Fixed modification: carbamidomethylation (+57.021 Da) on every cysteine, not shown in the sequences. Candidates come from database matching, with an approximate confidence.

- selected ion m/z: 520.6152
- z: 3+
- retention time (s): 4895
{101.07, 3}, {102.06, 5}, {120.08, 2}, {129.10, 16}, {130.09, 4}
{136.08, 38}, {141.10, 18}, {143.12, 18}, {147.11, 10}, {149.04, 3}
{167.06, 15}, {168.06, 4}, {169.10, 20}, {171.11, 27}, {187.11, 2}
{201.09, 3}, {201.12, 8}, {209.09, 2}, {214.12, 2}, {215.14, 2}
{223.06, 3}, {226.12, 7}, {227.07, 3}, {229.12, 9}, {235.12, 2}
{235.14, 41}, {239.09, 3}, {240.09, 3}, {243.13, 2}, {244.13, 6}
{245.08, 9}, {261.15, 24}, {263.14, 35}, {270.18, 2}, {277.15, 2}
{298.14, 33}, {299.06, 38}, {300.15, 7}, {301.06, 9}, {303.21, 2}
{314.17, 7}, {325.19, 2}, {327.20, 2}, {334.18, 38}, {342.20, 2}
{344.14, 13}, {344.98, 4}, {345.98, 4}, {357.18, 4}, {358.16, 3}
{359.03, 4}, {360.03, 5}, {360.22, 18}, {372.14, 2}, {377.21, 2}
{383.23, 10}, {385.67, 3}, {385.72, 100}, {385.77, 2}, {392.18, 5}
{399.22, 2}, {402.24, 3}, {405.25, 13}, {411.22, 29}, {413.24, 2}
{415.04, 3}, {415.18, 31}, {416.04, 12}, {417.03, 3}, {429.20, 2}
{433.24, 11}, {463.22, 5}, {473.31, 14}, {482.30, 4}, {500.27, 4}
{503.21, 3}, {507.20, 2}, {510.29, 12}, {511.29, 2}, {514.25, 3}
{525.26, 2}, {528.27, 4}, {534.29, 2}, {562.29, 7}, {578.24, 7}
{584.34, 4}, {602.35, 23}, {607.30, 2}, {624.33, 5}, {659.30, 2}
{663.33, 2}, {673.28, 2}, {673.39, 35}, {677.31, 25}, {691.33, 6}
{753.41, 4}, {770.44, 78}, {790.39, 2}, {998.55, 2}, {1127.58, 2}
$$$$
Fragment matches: 102.06: imm E | 129.10: y1-18 | 130.09: y1-17 | 136.08: imm Y | 141.10: internal PA-28 | 143.12: internal VA-28 | 147.11: y1 | 169.10: internal PA | 171.11: internal VA | 201.09: internal AE | 201.12: internal VE-28 | 214.12: internal VN | 215.14: internal EI-28 | 227.07: internal ED-18 | 229.12: internal VE | 235.14: a2 | 243.13: internal EI | 244.13: y2-17 | 245.08: internal ED | 261.15: y2 | 263.14: b2 | 270.18: internal VAV | 298.14: internal PAE | 300.15: internal AVE | 314.17: internal AEI | 327.20: internal IVN | 334.18: b3 | 342.20: internal EIV | 344.14: internal VED | 358.16: internal EDI | 360.22: y3 | 377.21: y7-17(2+) | 385.72: y7(2+) | 399.22: internal VAVE | 405.25: a4 | 411.22: internal IPAE | 413.24: internal AEIV | 415.18: internal AVED | 433.24: b4 | 473.31: y4 | 510.29: internal PAEIV | 534.29: a5 | 562.29: b5 | 584.34: y5-18 | 602.35: y5 | 659.30: b6-18 | 673.39: y6 | 677.31: b6 | 753.41: y7-17 | 770.44: y7 | 790.39: b7 | 998.55: y9
Proposed sequence: YVAVEDIPAEIVNK
Confidence: 99%
Theoretical neutral mass: 1558.8243 Da | Share of listed intensity explained: 79% | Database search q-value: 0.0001 | From protein: Elongation factor Ts, mitochondrial (EFTS, A0A176WAV9) | Protein positions: 1093-1106 | Protein's organism: Marchantia polymorpha | Neutral mass: 1558.824 Da

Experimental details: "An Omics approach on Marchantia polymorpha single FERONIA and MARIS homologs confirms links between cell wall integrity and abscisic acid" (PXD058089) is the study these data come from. The specimen is from Marchantia polymorpha. Experimental condition: run type: fraction series; material: thallus with rhizoids; pooled conditions: Tak-1, Tak-2, Mpfer-1, Mpmri-1; extract: strong cation exchange fractionation; fraction: SCX fraction 5. Digestion of the proteins employed trypsin. For these measurements the instrument was Q Exactive Plus and fragmentation was done by HCD.